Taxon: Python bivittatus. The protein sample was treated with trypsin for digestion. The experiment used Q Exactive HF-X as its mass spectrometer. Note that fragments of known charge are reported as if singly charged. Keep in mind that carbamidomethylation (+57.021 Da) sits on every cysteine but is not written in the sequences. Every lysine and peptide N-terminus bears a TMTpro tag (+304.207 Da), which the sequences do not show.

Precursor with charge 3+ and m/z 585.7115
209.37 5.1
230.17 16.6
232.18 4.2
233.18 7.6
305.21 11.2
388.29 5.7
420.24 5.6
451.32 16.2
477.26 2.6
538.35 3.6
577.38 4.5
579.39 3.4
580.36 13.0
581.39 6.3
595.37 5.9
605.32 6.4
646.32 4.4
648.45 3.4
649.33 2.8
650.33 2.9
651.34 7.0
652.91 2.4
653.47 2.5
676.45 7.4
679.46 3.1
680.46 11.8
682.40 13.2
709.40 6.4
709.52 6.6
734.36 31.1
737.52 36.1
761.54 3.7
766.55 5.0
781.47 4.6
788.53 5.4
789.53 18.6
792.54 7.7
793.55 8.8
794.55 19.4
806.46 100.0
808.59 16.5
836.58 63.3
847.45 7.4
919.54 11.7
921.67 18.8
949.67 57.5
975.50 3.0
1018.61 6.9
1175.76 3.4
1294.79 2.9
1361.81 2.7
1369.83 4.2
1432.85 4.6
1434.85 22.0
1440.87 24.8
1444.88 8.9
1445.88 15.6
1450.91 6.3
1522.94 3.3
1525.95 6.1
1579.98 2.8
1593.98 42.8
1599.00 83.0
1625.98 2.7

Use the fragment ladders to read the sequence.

Neutral precursor mass: 1754.113 Da, from m/z 585.7115 at charge 3+.

y series, C-terminal residue first, counted from water plus a proton (19.018):
y1 451.32: +432.30 = K(+304.21)
y2 580.36: +129.04 = E
y3 709.40: +129.04 = E
y4 806.46: +97.06 = P
y5 919.54: +113.08 = L/I
y6 1018.61: +99.07 = V
Between the last y ion and the whole peptide (MH+): 736.51 = K(+304.21) with the terminal +304.21

b ions, from the N-terminus, starting at a proton (1.007):
b1 737.52: +736.51 = K(+304.21) with the terminal +304.21
b2 836.58: +99.06 = V
b3 949.67: +113.09 = L/I
b5 1175.76: +226.09 = tentatively E + P, order unknown
From: last b ion; to: whole peptide (MH+ - H2O); difference: 561.35 = tentatively E + K(+304.21), order unknown

The assignment is KVIPEEK, and calculation gives its mass as 1754.112 Da. Note that the steps do not separate L from I.

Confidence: very strong, 99%
Annotated peaks: intact tag (305.21); y1 (451.32); y2 (580.36); b6^2 (652.91); y3 (709.40); a1 (709.52); b1 (737.52); y4 (806.46); a2 (808.59); b2 (836.58); y5 (919.54); a3 (921.67); b3 (949.67); y6 (1018.61); b5 (1175.76)